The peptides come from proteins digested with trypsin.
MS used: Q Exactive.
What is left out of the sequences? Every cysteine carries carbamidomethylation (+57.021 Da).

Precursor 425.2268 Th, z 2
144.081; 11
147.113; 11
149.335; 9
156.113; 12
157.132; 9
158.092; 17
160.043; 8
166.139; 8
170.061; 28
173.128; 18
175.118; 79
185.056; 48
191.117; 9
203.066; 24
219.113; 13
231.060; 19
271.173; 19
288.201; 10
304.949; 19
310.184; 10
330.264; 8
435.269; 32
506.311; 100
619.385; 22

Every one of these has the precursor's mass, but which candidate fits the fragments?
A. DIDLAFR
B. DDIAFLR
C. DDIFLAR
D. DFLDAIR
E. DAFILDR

Answer: B
The b and y ion matches total 2 for A, 6 for B, 4 for C, 2 for D and 1 for E.

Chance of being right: 99%
Matched peaks: 158.09 y1-17, 175.12 y1, 191.12 AF-28 internal, 203.07 a2, 219.11 AF internal, 231.06 b2, 271.17 y2-17, 288.20 y2, 435.27 y3, 506.31 y4, 619.39 y5